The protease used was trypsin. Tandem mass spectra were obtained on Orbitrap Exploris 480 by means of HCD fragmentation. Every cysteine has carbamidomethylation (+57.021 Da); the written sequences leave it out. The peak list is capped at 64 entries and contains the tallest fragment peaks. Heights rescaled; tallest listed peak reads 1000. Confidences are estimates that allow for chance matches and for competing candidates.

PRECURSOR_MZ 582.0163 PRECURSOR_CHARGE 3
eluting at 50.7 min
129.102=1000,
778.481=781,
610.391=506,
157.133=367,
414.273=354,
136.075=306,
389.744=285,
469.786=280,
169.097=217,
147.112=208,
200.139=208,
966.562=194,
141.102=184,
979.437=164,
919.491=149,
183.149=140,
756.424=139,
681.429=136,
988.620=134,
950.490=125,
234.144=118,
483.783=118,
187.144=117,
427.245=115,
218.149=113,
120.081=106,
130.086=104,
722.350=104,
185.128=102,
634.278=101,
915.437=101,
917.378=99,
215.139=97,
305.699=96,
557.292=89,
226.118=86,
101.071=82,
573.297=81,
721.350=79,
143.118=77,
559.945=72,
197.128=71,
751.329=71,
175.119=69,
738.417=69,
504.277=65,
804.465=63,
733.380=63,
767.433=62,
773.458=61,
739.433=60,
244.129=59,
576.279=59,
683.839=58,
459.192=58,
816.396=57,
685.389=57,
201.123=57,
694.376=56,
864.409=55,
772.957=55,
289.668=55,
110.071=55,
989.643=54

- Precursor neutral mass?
  Subtract 1.00728 from the m/z and multiply the result by 3: 1743.027 Da.

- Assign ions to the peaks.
  y1-H2O = 129.102; y1-NH3 = 130.086; b3-H2O(2+) = 141.102; y1 = 147.112; internal AP = 169.097; internal PV = 197.128; b2 = 200.139; y2-NH3 = 201.123; y2 = 218.149; y6(2+) = 305.699; y8(2+) = 389.744; y4 = 414.273; b8(2+) = 427.245; b9(2+) = 483.783; b5 = 557.292; y6 = 610.391; y7 = 681.429; b6 = 685.389; b7-H2O = 738.417; b7 = 756.424; y15(2+) = 772.957; y15(2+) iso1 = 773.458; y8 = 778.481; b9 = 966.562; y10 = 988.620

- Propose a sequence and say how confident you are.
  #1 AKVEEKAPIPAPVPVAK | firm

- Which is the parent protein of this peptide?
  Transcription termination factor Rho (rho, A0A412YG08, Bacteroides intestinalis), residues 156 to 172.

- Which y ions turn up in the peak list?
  y1, y2, y4, y6, y7, y8, y10 and y15.

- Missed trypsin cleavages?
  Yes; the enzyme missed 2, after K2 and K6.

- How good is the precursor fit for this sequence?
  m/z calculated: 582.0171. Resulting error: -1.4 ppm.